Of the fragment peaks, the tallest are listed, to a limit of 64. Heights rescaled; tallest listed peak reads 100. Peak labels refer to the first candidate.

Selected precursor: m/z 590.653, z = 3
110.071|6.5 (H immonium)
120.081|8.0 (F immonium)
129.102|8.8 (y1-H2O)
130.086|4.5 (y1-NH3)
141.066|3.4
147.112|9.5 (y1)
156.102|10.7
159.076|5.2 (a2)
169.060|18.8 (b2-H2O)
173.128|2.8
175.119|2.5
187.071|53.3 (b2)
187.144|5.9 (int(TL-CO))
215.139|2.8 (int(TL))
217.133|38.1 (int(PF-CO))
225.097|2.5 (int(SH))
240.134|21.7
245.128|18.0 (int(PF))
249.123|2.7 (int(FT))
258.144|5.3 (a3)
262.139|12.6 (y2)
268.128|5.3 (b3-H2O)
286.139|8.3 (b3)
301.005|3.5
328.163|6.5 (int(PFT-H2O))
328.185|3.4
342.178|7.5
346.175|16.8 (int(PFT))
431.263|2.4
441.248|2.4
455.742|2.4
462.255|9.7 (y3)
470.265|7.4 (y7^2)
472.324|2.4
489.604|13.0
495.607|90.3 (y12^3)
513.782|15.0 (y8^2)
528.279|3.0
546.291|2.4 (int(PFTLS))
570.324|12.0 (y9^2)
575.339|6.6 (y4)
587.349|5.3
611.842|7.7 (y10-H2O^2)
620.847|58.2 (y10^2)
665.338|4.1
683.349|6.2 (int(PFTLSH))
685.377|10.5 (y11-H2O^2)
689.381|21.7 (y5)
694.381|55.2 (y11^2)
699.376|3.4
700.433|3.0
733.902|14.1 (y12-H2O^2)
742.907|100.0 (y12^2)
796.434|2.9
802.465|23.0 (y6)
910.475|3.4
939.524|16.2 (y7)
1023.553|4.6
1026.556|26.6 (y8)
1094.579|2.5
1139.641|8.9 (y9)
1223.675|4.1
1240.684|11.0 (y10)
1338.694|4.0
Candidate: EGVPFTLSHLNLK[Lactyl]DK
Probability correct: 0.90
Not ruled out: none found
Mods: lactylation on K13
Elemental formula: C80H128N20O25
Monoisotopic mass: 1768.9359 Da
Share of listed intensity explained: 86%
Residues the ladder does not order: E1-G2

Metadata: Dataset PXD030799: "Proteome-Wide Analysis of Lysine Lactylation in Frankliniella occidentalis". The sample derives from Frankliniella sp. BIOUG14947-G11. Sample conditions: material: whole insect; extract: anti-lactyllysine immunoaffinity enrichment. Enzymatic digestion was performed using trypsin. Fragmentation by HCD; spectra measured on Q Exactive HF.